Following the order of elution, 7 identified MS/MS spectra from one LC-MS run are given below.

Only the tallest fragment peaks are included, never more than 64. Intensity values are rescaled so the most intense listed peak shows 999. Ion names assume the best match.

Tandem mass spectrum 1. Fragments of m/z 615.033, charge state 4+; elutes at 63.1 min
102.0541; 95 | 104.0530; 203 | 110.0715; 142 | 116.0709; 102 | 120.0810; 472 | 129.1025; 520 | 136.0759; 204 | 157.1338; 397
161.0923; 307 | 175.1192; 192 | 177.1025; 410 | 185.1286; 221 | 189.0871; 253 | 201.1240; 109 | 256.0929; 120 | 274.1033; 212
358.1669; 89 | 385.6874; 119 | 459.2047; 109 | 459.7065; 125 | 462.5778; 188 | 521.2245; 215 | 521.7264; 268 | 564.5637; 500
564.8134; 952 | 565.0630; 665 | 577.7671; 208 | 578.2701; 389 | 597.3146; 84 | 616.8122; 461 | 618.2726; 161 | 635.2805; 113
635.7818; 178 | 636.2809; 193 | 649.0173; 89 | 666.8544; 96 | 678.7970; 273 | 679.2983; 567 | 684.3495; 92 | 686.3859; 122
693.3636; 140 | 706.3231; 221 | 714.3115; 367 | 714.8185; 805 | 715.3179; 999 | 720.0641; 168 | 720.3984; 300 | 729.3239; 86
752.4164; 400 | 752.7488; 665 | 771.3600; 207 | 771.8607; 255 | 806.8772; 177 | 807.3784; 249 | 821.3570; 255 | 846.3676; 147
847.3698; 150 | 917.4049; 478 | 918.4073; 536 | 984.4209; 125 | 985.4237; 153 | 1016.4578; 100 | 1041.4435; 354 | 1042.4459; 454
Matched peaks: 102.0541 [E immonium] | 104.0530 [M immonium] | 136.0759 [Y immonium] | 161.0923 [a2] | 175.1192 [y1] | 189.0871 [b2] | 256.0929 [internal-SDA-H2O] | 274.1033 [internal-SDA] | 358.1669 [b7++] | 459.2047 [b9++] | 459.7065 [b9++ isotope] | 521.2245 [y8++] | 521.7264 [y8++ isotope] | 577.7671 [y9++] | 618.2726 [b6] | 635.2805 [y10++] | 678.7970 [y11++] | 714.3115 [y12++] | 821.3570 [y6] | 846.3676 [b8] | 847.3698 [b8 isotope] | 917.4049 [b9] | 918.4073 [b9 isotope] | 984.4209 [y7] | 985.4237 [y7 isotope] | 1041.4435 [y8] | 1042.4459 [y8 isotope]
ID: TSDAKDPMAIASDLGYDENC[Carbamidomethyl]KR
Confidence in the match: confident
Cleavages seen: 13 of 21
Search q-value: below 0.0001

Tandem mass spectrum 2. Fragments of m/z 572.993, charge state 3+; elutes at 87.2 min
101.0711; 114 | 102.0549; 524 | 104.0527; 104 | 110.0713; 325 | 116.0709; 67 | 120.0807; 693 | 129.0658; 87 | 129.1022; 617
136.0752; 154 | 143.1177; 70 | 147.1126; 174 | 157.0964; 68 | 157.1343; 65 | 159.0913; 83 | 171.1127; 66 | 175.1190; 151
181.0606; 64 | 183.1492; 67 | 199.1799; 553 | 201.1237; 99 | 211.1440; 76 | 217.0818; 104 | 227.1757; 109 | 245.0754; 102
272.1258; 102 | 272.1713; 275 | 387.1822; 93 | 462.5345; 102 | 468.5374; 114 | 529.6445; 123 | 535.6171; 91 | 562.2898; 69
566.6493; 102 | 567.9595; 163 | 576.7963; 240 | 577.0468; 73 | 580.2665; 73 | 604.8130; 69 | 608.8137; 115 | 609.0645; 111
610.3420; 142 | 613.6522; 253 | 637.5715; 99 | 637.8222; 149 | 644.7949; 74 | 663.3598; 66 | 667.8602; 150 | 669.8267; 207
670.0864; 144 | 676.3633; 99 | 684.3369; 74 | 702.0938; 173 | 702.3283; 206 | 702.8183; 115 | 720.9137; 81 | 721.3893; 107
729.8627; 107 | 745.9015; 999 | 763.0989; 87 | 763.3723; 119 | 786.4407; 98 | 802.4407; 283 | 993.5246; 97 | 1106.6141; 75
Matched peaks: 101.0711 [Q immonium] | 102.0549 [E immonium] | 120.0807 [F immonium] | 129.1022 [y1-H2O] | 147.1126 [y1] | 199.1799 [a2] | 201.1237 [y2-NH3] | 227.1757 [b2] | 272.1258 [internal-GVD] | 610.3420 [y10++] | 667.8602 [y11++] | 745.9015 [y13++] | 802.4407 [y14++] | 993.5246 [y8] | 1106.6141 [y9]
ID: IIGVDLLTNRFEQAK
Confidence in the match: confident
Cleavages seen: 7 of 14
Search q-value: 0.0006

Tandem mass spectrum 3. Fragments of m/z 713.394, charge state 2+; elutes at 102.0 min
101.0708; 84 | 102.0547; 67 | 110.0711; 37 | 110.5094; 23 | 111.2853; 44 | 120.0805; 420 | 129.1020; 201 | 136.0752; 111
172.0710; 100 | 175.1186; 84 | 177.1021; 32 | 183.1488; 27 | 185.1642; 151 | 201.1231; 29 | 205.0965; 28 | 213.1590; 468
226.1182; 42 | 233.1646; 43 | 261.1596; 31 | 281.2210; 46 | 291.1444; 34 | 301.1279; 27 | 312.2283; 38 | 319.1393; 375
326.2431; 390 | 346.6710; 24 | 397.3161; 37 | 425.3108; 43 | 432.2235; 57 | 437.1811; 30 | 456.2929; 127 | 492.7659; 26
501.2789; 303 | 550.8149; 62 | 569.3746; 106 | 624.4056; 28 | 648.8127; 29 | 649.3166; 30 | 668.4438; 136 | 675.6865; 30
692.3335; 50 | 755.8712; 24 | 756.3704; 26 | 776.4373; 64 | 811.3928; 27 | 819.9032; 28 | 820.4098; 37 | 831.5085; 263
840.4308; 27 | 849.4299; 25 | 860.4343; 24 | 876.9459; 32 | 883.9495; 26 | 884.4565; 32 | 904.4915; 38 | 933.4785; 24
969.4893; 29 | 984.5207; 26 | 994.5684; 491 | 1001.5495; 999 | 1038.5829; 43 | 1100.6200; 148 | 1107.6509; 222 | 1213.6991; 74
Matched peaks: 120.0805 [F immonium] | 136.0752 [Y immonium] | 172.0710 [b2] | 175.1186 [y1] | 291.1444 [a3] | 301.1279 [b3-H2O] | 319.1393 [b3] | 432.2235 [b4] | 456.2929 [y4] | 569.3746 [y5] | 668.4438 [y6] | 831.5085 [y7] | 994.5684 [y8] | 1107.6509 [y9]
ID: NGFIYYVLPAIR
Confidence in the match: confident
Cleavages seen: 8 of 11
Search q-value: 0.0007
Likely co-fragmented peptide: VLIVPQNFVVAAR/2 at m/z 713.43, with 213.1590 [b2] | 326.2431 [b3] | 425.3108 [b4] | 776.4373 [y7] | 904.4915 [y8] | 1001.5495 [y9] | 1100.6200 [y10] | 1213.6991 [y11]

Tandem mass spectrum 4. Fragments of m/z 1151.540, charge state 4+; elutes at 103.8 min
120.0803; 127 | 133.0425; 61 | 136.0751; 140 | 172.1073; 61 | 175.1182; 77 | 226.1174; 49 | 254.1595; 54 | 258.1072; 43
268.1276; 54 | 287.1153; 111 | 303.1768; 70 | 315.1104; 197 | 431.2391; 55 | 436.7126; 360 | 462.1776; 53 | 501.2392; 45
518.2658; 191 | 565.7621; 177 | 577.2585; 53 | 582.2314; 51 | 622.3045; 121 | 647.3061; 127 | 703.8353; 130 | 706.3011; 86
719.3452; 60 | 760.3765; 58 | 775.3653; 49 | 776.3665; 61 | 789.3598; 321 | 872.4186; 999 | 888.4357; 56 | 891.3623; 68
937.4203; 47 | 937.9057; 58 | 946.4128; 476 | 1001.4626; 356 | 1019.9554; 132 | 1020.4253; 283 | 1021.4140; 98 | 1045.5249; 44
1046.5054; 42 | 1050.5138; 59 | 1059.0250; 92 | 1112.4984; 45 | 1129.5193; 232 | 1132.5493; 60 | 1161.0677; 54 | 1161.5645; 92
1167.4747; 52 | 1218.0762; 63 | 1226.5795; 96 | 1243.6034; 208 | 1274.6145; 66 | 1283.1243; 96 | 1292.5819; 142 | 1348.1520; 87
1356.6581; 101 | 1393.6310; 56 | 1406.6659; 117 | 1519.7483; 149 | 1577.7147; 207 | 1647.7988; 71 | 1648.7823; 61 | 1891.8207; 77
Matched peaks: 120.0803 [F immonium] | 133.0425 [C(cam) immonium] | 136.0751 [Y immonium] | 175.1182 [y1] | 226.1174 [internal-PQ] | 254.1595 [b2] | 258.1072 [internal-QE] | 303.1768 [y2] | 315.1104 [internal-PGC[Carbamidomethyl]] | 431.2391 [y3] | 436.7126 [y7++] | 462.1776 [internal-FPGC[Carbamidomethyl]] | 501.2392 [b9++] | 518.2658 [y4] | 565.7621 [b10++] | 577.2585 [internal-PSTYQ] | 622.3045 [b11++] | 647.3061 [y5] | 703.8353 [b12++] | 706.3011 [internal-PSTYQE] | 719.3452 [b6] | 760.3765 [b13++] | 775.3653 [y6] | 776.3665 [b7] | 789.3598 [y13++] | 872.4186 [y7] | 888.4357 [b15++] | 937.9057 [y16-NH3++] | 946.4128 [y16++] | 1019.9554 [y17++] | 1050.5138 [b19-NH3++] | 1059.0250 [b19++] | 1112.4984 [b10-H2O] | 1129.5193 [y9] | 1132.5493 [b20++] | 1161.0677 [b21++] | 1161.5645 [b21++ isotope] | 1218.0762 [b22-NH3++] | 1226.5795 [b22++] | 1243.6034 [b11] | 1274.6145 [b23-NH3++] | 1283.1243 [b23++] | 1292.5819 [y10] | 1348.1520 [b24-NH3++] | 1356.6581 [b24++] | 1393.6310 [y11] | 1406.6659 [b12] | 1519.7483 [b13] | 1577.7147 [y13] | 1647.7988 [b14] | 1891.8207 [y16]
ID: RPSYTNGPQEIYIQQGNGIFGMIFPGC[Carbamidomethyl]PSTYQEPQESQQR
Confidence in the match: confident
Cleavages seen: 27 of 39
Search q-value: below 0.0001

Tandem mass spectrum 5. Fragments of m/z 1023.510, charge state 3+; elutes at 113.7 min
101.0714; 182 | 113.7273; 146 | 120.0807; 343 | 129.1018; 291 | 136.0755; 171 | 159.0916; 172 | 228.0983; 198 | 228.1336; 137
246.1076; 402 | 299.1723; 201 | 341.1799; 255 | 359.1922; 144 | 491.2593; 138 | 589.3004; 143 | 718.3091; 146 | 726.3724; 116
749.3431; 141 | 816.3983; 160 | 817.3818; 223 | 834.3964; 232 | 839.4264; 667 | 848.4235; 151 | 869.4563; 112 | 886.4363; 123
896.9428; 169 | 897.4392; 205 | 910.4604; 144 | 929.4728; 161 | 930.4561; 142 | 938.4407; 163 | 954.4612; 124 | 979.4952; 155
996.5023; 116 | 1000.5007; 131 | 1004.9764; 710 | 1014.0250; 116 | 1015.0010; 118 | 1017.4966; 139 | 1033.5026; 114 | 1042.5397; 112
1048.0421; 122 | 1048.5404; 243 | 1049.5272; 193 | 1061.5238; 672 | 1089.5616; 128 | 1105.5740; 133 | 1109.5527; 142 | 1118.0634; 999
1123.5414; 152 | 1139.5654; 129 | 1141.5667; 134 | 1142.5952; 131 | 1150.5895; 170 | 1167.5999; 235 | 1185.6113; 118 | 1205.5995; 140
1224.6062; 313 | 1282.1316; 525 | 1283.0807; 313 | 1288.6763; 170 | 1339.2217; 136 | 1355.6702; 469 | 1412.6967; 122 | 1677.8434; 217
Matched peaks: 101.0714 [Q immonium] | 120.0807 [F immonium] | 129.1018 [y1-H2O] | 136.0755 [Y immonium] | 159.0916 [W immonium] | 228.0983 [b3-H2O] | 246.1076 [b3] | 341.1799 [b4-H2O] | 359.1922 [b4] | 491.2593 [y4] | 589.3004 [internal-PEYAK] | 718.3091 [b7-NH3] | 726.3724 [y12++] | 749.3431 [y6] | 816.3983 [b8-H2O] | 817.3818 [b8-NH3] | 834.3964 [b8] | 839.4264 [y14++] | 848.4235 [y7] | 896.9428 [y15++] | 897.4392 [y15++ isotope] | 929.4728 [b9-H2O] | 930.4561 [b9-NH3] | 954.4612 [y16++] | 1004.9764 [y17++] | 1017.4966 [prec-H2O+++] | 1042.5397 [b10-H2O] | 1061.5238 [y18++] | 1089.5616 [y9] | 1109.5527 [y19-NH3++] | 1118.0634 [y19++] | 1167.5999 [y20++] | 1224.6062 [y21++] | 1282.1316 [y22++] | 1288.6763 [y11] | 1355.6702 [y23++] | 1677.8434 [y14]
ID: SGTLFDNVLITDDPEYAKQLVEETWGK
Confidence in the match: confident
Cleavages seen: 17 of 26
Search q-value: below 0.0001

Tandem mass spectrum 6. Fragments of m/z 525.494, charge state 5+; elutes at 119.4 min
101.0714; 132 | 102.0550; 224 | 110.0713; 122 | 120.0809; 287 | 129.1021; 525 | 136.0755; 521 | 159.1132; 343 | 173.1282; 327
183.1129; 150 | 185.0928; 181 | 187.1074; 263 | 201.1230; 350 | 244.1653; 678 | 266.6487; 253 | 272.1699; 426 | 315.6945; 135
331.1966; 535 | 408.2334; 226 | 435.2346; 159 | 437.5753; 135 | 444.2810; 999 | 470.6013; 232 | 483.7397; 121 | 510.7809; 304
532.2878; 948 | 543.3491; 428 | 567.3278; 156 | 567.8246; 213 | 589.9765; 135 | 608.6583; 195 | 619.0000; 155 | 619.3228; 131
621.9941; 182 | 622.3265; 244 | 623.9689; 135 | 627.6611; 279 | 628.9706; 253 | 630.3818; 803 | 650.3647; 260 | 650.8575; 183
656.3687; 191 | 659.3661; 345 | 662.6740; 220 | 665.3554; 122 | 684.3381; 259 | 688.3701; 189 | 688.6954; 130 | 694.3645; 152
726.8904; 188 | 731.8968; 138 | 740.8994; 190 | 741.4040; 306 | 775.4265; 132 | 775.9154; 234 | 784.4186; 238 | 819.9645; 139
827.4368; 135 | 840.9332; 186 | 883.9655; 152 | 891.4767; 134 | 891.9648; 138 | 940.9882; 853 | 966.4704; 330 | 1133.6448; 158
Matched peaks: 101.0714 [Q immonium] | 102.0550 [E immonium] | 129.1021 [y1-H2O] | 244.1653 [y2] | 315.6945 [y6++] | 331.1966 [y3] | 444.2810 [y4] | 543.3491 [y5] | 608.6583 [b16+++] | 627.6611 [b17+++] | 630.3818 [y6] | 665.3554 [b18+++] | 694.3645 [b19+++] | 883.9655 [b15++] | 940.9882 [b17++]
ID: LRSPDDERKQIVTVEGGLSVISPK
Confidence in the match: fairly confident
Cleavages seen: 8 of 23
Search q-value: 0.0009

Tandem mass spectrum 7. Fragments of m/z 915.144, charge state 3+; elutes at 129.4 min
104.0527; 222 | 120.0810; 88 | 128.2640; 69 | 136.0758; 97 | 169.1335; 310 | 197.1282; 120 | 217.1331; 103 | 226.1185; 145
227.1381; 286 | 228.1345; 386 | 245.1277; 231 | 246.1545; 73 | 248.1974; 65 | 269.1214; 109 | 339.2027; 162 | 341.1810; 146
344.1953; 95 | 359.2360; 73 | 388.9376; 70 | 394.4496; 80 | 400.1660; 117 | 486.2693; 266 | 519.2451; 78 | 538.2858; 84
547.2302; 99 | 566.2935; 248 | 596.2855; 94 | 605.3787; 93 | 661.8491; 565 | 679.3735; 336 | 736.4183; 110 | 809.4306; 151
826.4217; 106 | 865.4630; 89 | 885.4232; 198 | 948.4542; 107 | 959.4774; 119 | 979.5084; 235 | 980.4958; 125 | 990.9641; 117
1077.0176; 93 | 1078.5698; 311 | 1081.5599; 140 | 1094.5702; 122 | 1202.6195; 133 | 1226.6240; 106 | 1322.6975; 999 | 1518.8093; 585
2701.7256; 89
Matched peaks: 104.0527 [M immonium] | 120.0810 [F immonium] | 169.1335 [internal-PV-CO] | 197.1282 [internal-PV] | 217.1331 [internal-FP-CO] | 226.1185 [internal-PQ] | 227.1381 [b2] | 228.1345 [internal-LN] | 245.1277 [internal-FP] | 246.1545 [y2] | 339.2027 [internal-PQL] | 341.1810 [b3] | 344.1953 [internal-VPF] | 359.2360 [y3] | 400.1660 [internal-PNGM] | 486.2693 [internal-PQLF] | 566.2935 [b5] | 596.2855 [internal-PNGMPV] | 605.3787 [y5] | 661.8491 [y11++] | 679.3735 [b6] | 736.4183 [y6] | 809.4306 [b7-NH3] | 865.4630 [y7] | 959.4774 [y17++] | 979.5084 [y8] | 1078.5698 [y9] | 1094.5702 [b10] | 1322.6975 [y11] | 1518.8093 [y13]
ID: [Acetyl]-ALNPQLFPNGMPVPFVNEMFVLAR
Confidence in the match: confident
Cleavages seen: 15 of 23
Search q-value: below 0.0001

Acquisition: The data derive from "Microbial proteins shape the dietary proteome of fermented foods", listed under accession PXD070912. Conditions of this sample: material: tempeh; extract: SDS lysate, S-Trap tryptic peptides. The proteins underwent trypsin digestion. Data were collected with HCD fragmentation on Orbitrap Exploris 480.